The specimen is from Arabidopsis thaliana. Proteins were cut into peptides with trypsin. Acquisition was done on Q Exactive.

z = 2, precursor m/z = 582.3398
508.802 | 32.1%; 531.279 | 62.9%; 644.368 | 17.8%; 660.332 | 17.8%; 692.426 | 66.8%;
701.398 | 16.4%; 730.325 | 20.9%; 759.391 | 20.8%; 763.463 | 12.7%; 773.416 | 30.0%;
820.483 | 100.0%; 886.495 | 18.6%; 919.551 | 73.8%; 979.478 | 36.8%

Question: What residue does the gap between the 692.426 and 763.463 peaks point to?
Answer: That is a gap of 71.037, so it matches alanine (A) (residue mass 71.037).

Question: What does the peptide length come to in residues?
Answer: Residue count: 11.

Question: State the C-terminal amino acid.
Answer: It is arginine (R).

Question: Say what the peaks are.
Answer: 692.426: y6; 763.463: y7 +A; 820.483: y8 +G; 919.551: y9 +V; 508.802: y10(2+) +P

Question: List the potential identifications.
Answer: FPVGAPIHGIR
Conf.: high, 99%

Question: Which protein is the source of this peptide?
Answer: Zeta-carotene desaturase, chloroplastic/chromoplastic (ZDS1, Q38893), residues 156 to 166; the same sequence is also encoded elsewhere (other genes: 1).

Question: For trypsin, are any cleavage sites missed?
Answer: No site was missed.